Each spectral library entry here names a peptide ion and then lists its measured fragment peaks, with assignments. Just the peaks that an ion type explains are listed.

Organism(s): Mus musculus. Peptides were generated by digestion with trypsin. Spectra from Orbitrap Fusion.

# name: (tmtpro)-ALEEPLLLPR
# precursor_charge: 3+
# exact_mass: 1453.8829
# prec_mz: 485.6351
# m/e, int, Annotation
158.093, 5, y1-NH3
175.119, 21, y1
183.150, 40, internal PL-CO
199.181, 8, internal LL-CO
211.145, 32, internal PL
227.176, 7, internal LL
241.082, 12, internal EE-H2O
243.135, 2, internal LE
255.146, 54, y2-NH3
259.094, 3, internal EE
272.172, 31, y2
305.215, 11, whole tag
324.229, 20, internal PLL
348.258, 17, a1
354.742, 3, y6^2
368.230, 7, y3-NH3
376.253, 83, b1
385.257, 28, y3
437.313, 5, internal PLLL
461.342, 9, a2
489.337, 70, b2
498.341, 100, y4
590.384, 15, a3
611.426, 47, y5
618.380, 77, b3
691.451, 3, y6-NH3
708.478, 65, y6
719.428, 15, a4
729.411, 3, b4-H2O
747.423, 46, b4
819.511, 5, y7-H2O
837.521, 5, y7
844.476, 2, b5
Match confidence: 99%

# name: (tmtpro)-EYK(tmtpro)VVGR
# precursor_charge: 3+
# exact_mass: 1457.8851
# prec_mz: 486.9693
# m/e, int, Annotation
136.076, 25, imm Y
158.092, 18, y1-NH3
175.119, 76, y1
215.114, 21, y2-NH3
232.140, 27, y2
305.215, 30, whole tag
314.182, 11, y3-NH3
331.209, 27, y3
430.278, 21, y4
434.258, 39, b1
513.326, 20, y6^2
515.316, 100, b3^2
564.850, 33, b4^2
597.322, 14, b2
Match confidence: 99%